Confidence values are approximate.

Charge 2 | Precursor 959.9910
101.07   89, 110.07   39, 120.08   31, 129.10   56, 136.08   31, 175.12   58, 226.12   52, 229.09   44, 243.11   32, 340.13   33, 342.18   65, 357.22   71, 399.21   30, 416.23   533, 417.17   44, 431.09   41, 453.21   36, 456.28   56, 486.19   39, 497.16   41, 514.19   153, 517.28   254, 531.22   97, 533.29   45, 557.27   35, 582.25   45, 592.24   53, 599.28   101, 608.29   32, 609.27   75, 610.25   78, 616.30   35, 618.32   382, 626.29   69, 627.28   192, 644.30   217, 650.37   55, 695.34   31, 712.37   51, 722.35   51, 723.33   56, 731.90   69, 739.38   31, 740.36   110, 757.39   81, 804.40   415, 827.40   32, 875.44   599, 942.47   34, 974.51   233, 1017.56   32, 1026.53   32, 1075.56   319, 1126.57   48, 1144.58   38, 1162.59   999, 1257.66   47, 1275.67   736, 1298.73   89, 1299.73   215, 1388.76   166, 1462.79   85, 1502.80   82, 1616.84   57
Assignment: SSQNNLLSTVAWTTPSGR (0.99)
PTMs: none; Molecular formula: C81H131N25O29; Monoisotopic mass: 1917.9545 Da; Precursor mass error: +6.8 ppm; Explained intensity: 77%; Bond coverage: 13 of 17; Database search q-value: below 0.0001; Protein match: Glycerol kinase (glpK, Q726H4); Location: 279-296; Residues the ladder does not order: S1-Q3, P15-G17
Peak identities:
101.07   89 imm. Q, 110.07   39 ?, 120.08   31 ?, 129.10   56 ?, 136.08   31 ?, 175.12   58 y1, 226.12   52 ?, 229.09   44 internal NN, 243.11   32 internal QN, 340.13   33 ?, 342.18   65 internal NNL, 357.22   71 ?, 399.21   30 ?, 416.23   533 y4, 417.17   44 ?, 431.09   41 ?, 453.21   36 ?, 456.28   56 ?, 486.19   39 ?, 497.16   41 ?, 514.19   153 b5-NH3, 517.28   254 y5, 531.22   97 b5, 533.29   45 ?, 557.27   35 ?, 582.25   45 ?, 592.24   53 ?, 599.28   101 ?, 608.29   32 ?, 609.27   75 ?, 610.25   78 ?, 616.30   35 a6, 618.32   382 y6, 626.29   69 b6-H2O, 627.28   192 b6-NH3, 644.30   217 b6, 650.37   55 ?, 695.34   31 ?, 712.37   51 ?, 722.35   51 ?, 723.33   56 ?, 731.90   69 ?, 739.38   31 b7-H2O, 740.36   110 b7-NH3, 757.39   81 b7, 804.40   415 y7, 827.40   32 b8-NH3, 875.44   599 y8, 942.47   34 ?, 974.51   233 y9, 1017.56   32 ?, 1026.53   32 b10-H2O, 1075.56   319 y10, 1126.57   48 ?, 1144.58   38 y11-H2O, 1162.59   999 y11, 1257.66   47 y12-H2O, 1275.67   736 y12, 1298.73   89 ?, 1299.73   215 ?, 1388.76   166 y13, 1462.79   85 ?, 1502.80   82 y14, 1616.84   57 y15
Another precursor seems to contribute: ATALVYPALAGKLDGMAVR (2+), giving 357.22: b4, 456.28: b5, 533.29: y5, 1017.56: y10, 1298.73: y13

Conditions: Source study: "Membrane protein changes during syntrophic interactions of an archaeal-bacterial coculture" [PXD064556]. The study covers Nitratidesulfovibrio vulgaris str. Hildenborough and Methanococcus maripaludis S2. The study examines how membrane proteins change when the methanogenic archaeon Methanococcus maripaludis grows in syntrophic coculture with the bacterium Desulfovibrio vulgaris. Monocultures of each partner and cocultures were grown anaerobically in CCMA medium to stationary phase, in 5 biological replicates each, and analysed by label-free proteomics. Conditions of this sample: material: whole cells; medium: CCMA medium, anaerobic, 37 °C; time: stationary phase. Peptides were produced with trypsin as the protease. Fragmentation: HCD; instrument: Orbitrap Exploris 480.